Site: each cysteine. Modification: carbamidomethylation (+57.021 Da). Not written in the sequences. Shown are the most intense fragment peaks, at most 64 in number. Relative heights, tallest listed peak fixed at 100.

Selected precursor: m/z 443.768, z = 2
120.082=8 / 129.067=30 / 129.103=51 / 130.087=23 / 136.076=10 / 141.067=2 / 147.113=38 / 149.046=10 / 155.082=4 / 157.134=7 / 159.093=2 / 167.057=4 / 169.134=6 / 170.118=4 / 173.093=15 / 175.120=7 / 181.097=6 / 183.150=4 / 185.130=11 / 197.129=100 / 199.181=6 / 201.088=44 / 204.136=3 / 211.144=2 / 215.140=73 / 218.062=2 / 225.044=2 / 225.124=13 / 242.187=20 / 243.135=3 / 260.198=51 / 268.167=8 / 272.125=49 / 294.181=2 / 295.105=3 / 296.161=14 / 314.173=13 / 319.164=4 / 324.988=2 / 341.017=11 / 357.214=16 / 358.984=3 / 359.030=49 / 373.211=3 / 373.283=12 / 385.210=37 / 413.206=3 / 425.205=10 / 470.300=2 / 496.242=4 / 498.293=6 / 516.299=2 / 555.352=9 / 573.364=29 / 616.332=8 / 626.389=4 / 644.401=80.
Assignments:
| m/z | ion |
|---|---|
| 129.103 | y1-H2O |
| 130.087 | y1-NH3 |
| 147.113 | y1 |
| 215.140 | a2 |
| 225.124 | b2-H2O |
| 242.187 | y2-H2O |
| 243.135 | b2 |
| 260.198 | y2 |
| 272.125 | internal AEA |
| 296.161 | b3-H2O |
| 314.173 | b3 |
| 373.283 | y3 |
| 385.210 | internal IAEA |
| 425.205 | b4-H2O |
| 496.242 | b5-H2O |
| 555.352 | y5-H2O |
| 573.364 | y5 |
| 626.389 | y6-H2O |
| 644.401 | y6 |
Putative peptide: EIAEAIIK
Confidence in the match: 99%
Alternative assignments: none close
Modifications: none | Elemental formula: C40H71N9O13 | Calculated monoisotopic mass: 885.5171 Da | Intensity explained: 56% | Measured neutral mass: 885.521 Da | Order not fixed by the main ion series: E1-I2, E4-A5

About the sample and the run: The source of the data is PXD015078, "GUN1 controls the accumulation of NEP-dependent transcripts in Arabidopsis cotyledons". This sample is of Arabidopsis thaliana origin. Experimental condition: strain: Col-0; genotype: wild type; material: seedlings (cotyledons); treatment: lincomycin; time: 6 days after sowing; extract: soluble protein fraction. Protease used: trypsin. Acquisition instrument: Q Exactive.